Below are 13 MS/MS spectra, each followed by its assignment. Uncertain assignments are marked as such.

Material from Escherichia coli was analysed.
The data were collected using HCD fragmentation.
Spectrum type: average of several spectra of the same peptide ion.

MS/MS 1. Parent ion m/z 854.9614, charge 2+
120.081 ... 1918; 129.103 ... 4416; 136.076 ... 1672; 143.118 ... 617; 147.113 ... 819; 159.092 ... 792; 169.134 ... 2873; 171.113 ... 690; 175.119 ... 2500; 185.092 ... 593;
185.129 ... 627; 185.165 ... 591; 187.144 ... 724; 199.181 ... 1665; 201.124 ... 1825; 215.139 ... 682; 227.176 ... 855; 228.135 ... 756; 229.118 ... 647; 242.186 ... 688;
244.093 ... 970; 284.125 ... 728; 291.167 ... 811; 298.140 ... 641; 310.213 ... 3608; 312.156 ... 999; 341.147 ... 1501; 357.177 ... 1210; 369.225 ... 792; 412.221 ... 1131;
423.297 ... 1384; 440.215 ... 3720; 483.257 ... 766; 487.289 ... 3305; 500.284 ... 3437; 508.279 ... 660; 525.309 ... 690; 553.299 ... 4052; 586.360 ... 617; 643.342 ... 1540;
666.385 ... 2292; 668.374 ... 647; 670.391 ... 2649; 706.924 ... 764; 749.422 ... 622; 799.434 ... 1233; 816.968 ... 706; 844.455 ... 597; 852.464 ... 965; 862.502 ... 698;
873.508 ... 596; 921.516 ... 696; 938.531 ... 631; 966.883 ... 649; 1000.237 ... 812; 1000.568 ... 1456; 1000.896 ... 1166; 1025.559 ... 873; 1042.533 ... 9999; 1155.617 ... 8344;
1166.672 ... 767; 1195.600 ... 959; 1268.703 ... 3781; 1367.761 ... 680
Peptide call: LLDGN(deam)GLYLYVPVSGK
ID confidence: fairly confident, 90%
PTMs: deamidation on N5; Source protein: Prophage integrase IntS (intS, P37326); Protein positions: 19-34
Fragment matches: y1-H2O (129.10), y5 (487.29), Imm-Y (136.08), a2 (199.18), y9 (1025.56), b2 (227.18), y1 (147.11), y3 (291.17), y8 (862.50), y7 (749.42), y6 (586.36)

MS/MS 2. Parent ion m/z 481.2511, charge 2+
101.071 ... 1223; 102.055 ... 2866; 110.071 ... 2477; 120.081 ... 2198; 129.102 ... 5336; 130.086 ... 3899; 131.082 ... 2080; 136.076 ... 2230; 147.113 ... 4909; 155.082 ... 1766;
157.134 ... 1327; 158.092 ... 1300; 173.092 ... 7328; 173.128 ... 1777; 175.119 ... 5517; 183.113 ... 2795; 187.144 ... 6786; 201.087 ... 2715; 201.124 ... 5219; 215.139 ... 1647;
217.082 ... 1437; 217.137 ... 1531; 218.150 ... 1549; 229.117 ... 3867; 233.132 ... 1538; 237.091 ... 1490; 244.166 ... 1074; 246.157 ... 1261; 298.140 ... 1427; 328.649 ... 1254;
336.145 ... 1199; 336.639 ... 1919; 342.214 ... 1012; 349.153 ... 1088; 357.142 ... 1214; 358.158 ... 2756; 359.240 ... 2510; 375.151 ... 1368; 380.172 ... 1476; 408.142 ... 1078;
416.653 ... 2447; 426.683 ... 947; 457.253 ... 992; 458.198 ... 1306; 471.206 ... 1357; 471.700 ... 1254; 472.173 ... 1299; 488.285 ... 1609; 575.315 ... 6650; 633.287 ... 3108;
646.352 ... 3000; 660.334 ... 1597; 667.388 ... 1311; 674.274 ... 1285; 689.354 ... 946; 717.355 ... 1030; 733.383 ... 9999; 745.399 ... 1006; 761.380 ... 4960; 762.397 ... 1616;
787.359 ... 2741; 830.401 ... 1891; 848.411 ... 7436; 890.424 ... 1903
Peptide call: LDSASEIAR
ID confidence: confident, 99%
PTMs: none; Source protein: Pseudouridine-5'-phosphate glycosidase (psuG, P33025); Protein positions: 209-217
Fragment matches: y7 (733.38), y8 (848.41), y5 (575.32), y1 (175.12), a2 (201.12), b2 (229.12), y6 (646.35), Imm-E (102.06), y3 (359.24), y8-H2O (830.40), y4 (488.29), b3-H2O (298.14), internal SASE (375.15), y1-NH3 (158.09), y2 (246.16), y3-NH3 (342.21)

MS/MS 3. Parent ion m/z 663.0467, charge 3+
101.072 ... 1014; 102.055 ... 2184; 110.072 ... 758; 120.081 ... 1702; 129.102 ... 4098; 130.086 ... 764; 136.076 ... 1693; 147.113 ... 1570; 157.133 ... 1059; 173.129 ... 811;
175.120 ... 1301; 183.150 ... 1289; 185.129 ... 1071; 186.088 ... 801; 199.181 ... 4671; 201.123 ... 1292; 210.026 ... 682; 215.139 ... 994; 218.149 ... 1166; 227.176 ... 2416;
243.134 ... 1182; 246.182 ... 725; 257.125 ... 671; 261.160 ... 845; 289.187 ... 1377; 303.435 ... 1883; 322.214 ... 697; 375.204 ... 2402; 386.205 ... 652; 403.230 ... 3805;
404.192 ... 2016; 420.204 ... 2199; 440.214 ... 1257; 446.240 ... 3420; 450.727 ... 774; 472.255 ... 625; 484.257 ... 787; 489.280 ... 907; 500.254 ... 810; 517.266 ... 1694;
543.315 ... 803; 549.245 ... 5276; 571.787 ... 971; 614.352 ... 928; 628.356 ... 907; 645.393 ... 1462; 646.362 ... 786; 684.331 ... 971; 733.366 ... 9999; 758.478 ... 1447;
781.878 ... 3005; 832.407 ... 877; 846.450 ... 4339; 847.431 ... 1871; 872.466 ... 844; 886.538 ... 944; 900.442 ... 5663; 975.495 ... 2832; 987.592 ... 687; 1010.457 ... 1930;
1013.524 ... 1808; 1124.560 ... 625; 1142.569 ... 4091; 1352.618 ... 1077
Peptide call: LKMLDSLQATQLQSAIVK
ID confidence: fairly confident, 90%
PTMs: none
Fragment matches: y1-H2O (129.10), y1 (147.11), y6 (645.39), y7 (758.48), Imm-Q (101.07), y8 (886.54), y1-NH3 (130.09), y2 (246.18), y9 (987.59)

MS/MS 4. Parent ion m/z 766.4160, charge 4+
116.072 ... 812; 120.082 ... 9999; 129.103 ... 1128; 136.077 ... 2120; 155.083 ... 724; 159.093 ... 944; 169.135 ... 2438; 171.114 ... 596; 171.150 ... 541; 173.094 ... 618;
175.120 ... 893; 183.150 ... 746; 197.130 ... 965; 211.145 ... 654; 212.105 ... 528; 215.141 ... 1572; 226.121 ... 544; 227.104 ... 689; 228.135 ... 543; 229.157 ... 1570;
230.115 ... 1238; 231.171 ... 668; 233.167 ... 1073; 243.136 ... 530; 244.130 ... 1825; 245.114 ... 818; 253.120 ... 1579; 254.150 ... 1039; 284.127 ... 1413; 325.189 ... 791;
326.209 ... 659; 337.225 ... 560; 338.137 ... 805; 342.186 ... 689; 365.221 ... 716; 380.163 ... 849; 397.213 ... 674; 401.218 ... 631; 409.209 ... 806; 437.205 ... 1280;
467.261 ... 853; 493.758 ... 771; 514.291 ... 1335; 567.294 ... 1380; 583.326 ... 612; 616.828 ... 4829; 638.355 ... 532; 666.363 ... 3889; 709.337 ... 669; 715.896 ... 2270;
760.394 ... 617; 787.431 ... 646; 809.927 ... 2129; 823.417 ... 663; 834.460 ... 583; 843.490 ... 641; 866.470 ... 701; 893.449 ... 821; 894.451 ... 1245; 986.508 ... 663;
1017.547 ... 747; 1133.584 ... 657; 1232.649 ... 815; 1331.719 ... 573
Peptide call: KYSGHISNVFVVVMGLIAISAIFYSLFS
ID confidence: fairly confident, 90%
PTMs: none; Source protein: Serine transporter SdaC (sdaC, P0AAD6); Protein positions: 402-429
Fragment matches: Imm-F (120.08), b11++ (616.83), b12++ (666.36), b13++ (715.90), b15++ (809.93), Imm-Y (136.08), y2 (253.12), b10++ (567.29), b11 (1232.65), b9++ (493.76), b16++ (866.47), b9 (986.51), b10 (1133.58), internal VMGL (401.22), internal GL (171.11), b12 (1331.72)

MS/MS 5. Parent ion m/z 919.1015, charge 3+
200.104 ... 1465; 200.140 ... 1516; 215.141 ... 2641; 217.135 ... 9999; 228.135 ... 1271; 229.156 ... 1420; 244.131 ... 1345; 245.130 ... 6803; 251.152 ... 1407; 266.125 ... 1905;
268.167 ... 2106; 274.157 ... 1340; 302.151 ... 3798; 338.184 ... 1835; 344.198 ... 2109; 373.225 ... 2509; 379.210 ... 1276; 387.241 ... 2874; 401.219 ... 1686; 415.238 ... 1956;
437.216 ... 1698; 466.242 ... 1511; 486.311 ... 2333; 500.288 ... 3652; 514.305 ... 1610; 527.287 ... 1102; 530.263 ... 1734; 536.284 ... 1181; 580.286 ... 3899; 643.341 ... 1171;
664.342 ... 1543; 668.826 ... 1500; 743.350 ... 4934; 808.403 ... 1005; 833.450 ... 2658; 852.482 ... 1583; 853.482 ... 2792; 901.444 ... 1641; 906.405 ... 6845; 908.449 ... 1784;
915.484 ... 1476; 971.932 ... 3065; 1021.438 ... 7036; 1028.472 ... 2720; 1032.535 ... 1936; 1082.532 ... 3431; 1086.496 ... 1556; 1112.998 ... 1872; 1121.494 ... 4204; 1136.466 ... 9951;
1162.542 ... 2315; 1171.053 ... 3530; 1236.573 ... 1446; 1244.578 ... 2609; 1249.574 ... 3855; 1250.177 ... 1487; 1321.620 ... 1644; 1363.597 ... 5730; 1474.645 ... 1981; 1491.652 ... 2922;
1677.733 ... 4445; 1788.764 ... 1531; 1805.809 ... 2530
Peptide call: LGPFVADIHQWQNLDDYYNQYR
ID confidence: confident, 99%
PTMs: none; Source protein: Uncharacterized protein YbgA (ybgA, P24252); Protein positions: 55-76
Fragment matches: internal PF-CO (217.14), y8 (1136.47), y7 (1021.44), y6 (906.41), internal PF (245.13), y10 (1363.60), y5 (743.35), y12 (1677.73), y17++ (1121.49), y4 (580.29), y9 (1249.57), internal GPF (302.15), y18++ (1171.05), y14++ (971.93), y11 (1491.65), a4 (387.24), y15++ (1028.47), y19++ (1244.58), y13 (1805.81), a5 (486.31), y18-NH3++ (1162.54), internal PFV (344.20), b3 (268.17), y11-NH3 (1474.65), b4 (415.24), internal HQ (266.13), y17-NH3++ (1113.00), y2 (338.18), internal PFVAD (530.26), internal ADIH (437.22), internal GPFV (401.22), y21++ (1321.62), b5 (514.31), y13-NH3 (1788.76), internal NL-CO (200.14), y3 (466.24), internal IH (251.15), internal IHQ (379.21), internal NL (228.14), internal PFVADI (643.34)

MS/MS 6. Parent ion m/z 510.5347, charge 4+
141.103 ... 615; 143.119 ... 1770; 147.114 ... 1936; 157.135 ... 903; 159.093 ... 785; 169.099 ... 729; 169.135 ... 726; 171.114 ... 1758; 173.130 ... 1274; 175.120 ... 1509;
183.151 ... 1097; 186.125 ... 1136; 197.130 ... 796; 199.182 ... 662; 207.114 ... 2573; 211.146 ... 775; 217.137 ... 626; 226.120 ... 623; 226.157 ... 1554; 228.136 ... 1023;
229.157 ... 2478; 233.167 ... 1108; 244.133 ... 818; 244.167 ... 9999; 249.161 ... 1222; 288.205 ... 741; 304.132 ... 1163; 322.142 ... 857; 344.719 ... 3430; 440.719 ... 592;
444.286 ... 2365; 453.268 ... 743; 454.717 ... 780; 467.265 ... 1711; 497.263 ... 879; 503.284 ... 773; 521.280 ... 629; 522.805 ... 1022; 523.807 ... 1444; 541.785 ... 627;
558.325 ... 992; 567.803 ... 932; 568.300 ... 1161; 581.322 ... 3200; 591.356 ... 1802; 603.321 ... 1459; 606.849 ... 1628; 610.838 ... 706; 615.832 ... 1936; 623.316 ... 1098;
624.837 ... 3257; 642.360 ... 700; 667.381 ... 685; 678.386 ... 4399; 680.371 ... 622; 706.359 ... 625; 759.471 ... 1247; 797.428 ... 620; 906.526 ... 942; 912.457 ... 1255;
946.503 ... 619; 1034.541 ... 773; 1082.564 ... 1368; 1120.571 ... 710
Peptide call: KSYGDRLLIDSLSFSIPK
ID confidence: confident, 99%
PTMs: none
Fragment matches: y2 (244.17), y6 (678.39), b11++ (624.84), b10++ (581.32), y4 (444.29), y1 (147.11), b11-H2O++ (615.83), y5 (591.36), b8++ (467.27), y2-H2O (226.16), b9++ (523.81), internal SFS-H2O (304.13), internal SFS (322.14)

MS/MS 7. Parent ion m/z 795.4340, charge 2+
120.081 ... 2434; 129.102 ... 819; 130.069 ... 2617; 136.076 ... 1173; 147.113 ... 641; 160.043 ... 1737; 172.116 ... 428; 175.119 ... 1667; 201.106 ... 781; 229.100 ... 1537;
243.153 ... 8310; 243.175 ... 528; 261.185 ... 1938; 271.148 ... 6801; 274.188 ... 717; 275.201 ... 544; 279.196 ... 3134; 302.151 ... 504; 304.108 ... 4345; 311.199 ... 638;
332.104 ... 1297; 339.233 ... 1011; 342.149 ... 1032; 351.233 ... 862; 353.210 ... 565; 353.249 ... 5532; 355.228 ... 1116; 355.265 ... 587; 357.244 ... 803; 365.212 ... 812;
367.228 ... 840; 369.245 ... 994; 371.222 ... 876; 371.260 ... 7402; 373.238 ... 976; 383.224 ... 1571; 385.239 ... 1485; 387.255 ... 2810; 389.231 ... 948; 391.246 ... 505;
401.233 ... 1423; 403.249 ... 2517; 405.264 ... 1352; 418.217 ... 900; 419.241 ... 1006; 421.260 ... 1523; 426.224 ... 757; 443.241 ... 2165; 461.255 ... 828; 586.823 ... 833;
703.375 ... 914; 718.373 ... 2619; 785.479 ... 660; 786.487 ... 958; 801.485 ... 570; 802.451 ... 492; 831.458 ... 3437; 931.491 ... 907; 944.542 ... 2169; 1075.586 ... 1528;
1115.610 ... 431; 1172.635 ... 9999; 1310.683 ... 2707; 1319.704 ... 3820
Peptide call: ALNAYLQRLEEAAK
ID confidence: tentative, 55%
Close rivals: LAILN(deam)FGTLMPEAAK (doubtful, 5%)
Another sequence also explains some of the peaks.
Fragment matches for the leading candidate: b10 (1172.64), Imm-Y (136.08), y12++ (703.38), b10++ (586.82), y1-H2O (129.10), y1 (147.11)

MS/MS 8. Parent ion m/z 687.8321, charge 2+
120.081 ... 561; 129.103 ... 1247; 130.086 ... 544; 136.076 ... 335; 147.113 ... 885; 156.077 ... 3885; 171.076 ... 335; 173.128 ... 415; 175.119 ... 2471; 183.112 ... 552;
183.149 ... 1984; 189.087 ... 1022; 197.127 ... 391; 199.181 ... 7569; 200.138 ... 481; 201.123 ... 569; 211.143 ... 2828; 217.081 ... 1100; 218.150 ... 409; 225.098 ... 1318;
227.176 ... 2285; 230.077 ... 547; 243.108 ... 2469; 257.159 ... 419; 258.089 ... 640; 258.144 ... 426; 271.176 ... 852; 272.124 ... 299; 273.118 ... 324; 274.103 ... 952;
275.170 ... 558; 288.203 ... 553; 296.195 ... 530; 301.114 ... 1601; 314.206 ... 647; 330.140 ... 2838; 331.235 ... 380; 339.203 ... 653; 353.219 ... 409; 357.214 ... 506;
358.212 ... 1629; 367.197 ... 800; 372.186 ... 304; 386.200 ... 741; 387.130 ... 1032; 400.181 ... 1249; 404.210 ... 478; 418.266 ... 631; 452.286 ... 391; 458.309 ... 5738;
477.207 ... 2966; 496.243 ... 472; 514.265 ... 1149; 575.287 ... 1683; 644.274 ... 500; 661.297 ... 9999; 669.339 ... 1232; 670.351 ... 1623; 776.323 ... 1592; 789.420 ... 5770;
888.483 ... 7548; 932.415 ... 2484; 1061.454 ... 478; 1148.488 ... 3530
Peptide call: LISEGVDPC(cam)EQK
ID confidence: confident, 99%
PTMs: carbamidomethylation on C9
Fragment matches: y5 (661.30), a2 (199.18), y10 (1148.49), y8 (932.42), b2 (227.18), y6 (776.32), y1-H2O (129.10), internal PC(cam)E (387.13), internal SEG (274.10), y1 (147.11), y3-H2O (386.20), b3 (314.21), y2 (275.17), y1-NH3 (130.09), b3-H2O (296.20), y5-NH3 (644.27), y3 (404.21), y9 (1061.45), y2-NH3 (258.14), y2-H2O (257.16), internal GVD (272.12)

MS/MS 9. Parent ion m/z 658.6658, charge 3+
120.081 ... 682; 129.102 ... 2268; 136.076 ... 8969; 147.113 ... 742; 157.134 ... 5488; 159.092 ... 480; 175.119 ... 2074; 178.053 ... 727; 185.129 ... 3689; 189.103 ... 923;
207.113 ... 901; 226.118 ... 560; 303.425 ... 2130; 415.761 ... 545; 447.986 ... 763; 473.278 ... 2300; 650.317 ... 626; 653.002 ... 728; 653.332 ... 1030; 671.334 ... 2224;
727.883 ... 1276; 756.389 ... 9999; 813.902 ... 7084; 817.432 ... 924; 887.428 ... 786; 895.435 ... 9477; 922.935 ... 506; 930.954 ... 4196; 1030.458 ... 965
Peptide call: LAYDGLNYNTYRNQIR
ID confidence: fairly confident, 90%
PTMs: none; Source protein: Chaperone SurA (surA, P0ABZ6); Protein positions: 118-133
Fragment matches: y12++ (756.39), y14++ (895.44), Imm-Y (136.08), y13++ (813.90), a2 (157.13), y15++ (930.95), b2 (185.13), y10++ (671.33), y1 (175.12), y11++ (727.88)

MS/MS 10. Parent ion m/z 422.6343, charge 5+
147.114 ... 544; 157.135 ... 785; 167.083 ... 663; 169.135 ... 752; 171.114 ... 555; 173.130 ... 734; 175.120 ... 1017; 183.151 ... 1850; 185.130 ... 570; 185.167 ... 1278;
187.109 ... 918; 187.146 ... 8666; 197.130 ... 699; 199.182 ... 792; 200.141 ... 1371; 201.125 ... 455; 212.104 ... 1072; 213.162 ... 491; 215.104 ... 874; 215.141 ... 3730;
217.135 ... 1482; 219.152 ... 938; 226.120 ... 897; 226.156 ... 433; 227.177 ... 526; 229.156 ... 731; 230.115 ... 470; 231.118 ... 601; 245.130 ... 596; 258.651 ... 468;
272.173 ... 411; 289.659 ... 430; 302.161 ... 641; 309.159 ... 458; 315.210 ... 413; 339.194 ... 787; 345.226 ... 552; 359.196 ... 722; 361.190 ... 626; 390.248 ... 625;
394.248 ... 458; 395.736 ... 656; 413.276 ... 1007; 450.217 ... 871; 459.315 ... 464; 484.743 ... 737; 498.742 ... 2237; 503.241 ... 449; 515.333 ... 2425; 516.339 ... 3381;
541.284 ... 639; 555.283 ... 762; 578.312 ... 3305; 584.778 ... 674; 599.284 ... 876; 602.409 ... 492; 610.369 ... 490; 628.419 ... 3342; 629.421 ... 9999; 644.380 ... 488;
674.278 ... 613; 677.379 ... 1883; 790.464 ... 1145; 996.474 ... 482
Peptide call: LAEFHHFNLPLLVGMSRK
ID confidence: fairly confident, 90%
PTMs: none; Source protein: Dihydropteroate synthase (folP, P0AC13); Protein positions: 204-221
Fragment matches: y5 (578.31), b8++ (498.74), y6 (677.38), y7 (790.46), y6++ (339.19), a2 (157.14), b9++ (555.28), y7++ (395.74), y3 (390.25), b2 (185.13), y1 (147.11), b8 (996.47), y5++ (289.66)

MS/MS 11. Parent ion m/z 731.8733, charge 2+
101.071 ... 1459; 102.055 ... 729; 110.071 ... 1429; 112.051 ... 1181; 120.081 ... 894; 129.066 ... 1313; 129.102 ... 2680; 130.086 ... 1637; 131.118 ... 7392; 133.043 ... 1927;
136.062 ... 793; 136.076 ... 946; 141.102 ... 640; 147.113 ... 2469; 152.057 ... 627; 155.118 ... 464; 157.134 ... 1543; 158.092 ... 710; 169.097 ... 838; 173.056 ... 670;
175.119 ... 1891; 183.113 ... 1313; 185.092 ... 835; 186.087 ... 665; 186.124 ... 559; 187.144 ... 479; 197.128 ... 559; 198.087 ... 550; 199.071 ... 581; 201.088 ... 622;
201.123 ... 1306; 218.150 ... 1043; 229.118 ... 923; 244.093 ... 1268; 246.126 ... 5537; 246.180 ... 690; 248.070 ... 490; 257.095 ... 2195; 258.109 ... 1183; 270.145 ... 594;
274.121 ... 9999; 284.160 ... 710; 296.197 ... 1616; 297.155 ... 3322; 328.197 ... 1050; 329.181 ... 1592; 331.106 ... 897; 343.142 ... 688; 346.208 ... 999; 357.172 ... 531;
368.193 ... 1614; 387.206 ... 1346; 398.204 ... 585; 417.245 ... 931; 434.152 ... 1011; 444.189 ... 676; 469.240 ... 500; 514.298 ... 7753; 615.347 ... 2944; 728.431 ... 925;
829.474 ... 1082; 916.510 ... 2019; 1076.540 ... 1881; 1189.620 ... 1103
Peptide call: LC(cam)LC(cam)STITPAQAK
ID confidence: confident, 99%
PTMs: carbamidomethylation on C2 and carbamidomethylation on C4; Source protein: tRNA-uridine aminocarboxypropyltransferase (tapT, Q47319); Protein positions: 40-52
Fragment matches: b2 (274.12), y5 (514.30), a2 (246.13), internal PAQ (297.16), y6 (615.35), y1-H2O (129.10), y1 (147.11), y9 (916.51), Imm-C(cam) (133.04), y10 (1076.54), y1-NH3 (130.09), internal PAQA (368.19), y3-NH3 (329.18), Imm-Q (101.07), b3 (387.21), y2-NH3 (201.12), y11 (1189.62), y8 (829.47), y3-H2O (328.20), y2 (218.15), internal C(cam)LC(cam) (434.15), y3 (346.21), y4 (417.25), y7 (728.43), internal PA (169.10), internal PA-CO (141.10), internal TPA (270.15), internal TPAQ (398.20), internal C(cam)S (248.07)

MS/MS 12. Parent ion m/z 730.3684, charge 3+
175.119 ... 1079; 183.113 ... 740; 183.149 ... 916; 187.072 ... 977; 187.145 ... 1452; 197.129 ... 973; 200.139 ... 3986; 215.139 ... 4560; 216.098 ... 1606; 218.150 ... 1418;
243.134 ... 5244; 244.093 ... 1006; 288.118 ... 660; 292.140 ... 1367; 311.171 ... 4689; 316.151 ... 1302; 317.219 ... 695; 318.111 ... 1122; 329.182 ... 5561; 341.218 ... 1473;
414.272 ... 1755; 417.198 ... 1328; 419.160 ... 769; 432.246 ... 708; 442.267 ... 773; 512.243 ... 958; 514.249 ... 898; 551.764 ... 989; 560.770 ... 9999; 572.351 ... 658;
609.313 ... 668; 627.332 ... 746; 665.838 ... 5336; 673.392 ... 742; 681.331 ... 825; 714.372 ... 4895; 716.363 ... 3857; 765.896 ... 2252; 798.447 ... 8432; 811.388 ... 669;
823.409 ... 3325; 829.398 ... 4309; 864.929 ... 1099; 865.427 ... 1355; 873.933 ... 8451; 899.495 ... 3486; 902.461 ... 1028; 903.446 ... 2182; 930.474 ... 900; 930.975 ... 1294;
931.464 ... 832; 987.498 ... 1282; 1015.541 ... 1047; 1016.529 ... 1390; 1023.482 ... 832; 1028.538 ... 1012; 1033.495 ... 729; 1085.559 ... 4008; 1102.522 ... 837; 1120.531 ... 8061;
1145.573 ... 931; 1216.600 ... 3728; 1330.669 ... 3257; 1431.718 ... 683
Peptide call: LEFPGGKVEM(ox)GETPEQAVVR
ID confidence: fairly confident, 90%
PTMs: oxidation on M10
Fragment matches: y7 (798.45), b2 (243.13), a2 (215.14), y10 (1085.56), y8 (899.50), y15++ (823.41), y1 (175.12), y9 (1028.54), internal GET (288.12), y5 (572.35)

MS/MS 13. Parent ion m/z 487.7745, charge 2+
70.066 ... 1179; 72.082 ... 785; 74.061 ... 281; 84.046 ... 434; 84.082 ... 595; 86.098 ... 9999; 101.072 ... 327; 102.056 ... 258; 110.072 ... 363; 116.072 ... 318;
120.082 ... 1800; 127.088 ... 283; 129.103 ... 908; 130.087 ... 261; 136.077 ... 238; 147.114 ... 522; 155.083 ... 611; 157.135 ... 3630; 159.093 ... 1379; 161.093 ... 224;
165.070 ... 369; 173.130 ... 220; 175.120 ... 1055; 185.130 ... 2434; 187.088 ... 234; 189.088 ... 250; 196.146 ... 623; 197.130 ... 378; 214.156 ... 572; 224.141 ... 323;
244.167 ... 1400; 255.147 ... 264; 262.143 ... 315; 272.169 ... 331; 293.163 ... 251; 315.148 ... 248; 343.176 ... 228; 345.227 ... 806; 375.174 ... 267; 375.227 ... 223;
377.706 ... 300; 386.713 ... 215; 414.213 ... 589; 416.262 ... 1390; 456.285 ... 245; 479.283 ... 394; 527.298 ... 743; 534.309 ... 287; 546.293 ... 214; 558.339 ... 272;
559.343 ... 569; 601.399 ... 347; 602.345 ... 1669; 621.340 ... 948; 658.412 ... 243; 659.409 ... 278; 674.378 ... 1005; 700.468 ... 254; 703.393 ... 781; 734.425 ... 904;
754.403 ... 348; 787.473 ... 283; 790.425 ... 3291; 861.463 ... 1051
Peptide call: LASTWAGIR
ID confidence: confident, 99%
PTMs: none
Fragment matches: Imm-L/I (86.10), a2 (157.14), y7 (790.43), b2 (185.13), y5 (602.35), a3 (244.17), y4 (416.26), Imm-W (159.09), y1 (175.12), y8 (861.46), y3 (345.23), y6 (703.39), Imm-T (74.06), internal STW (375.17), y5-NH3++ (293.16), internal ST (189.09), internal WAG (315.15), internal ST-CO (161.09), y7-H2O++ (386.71)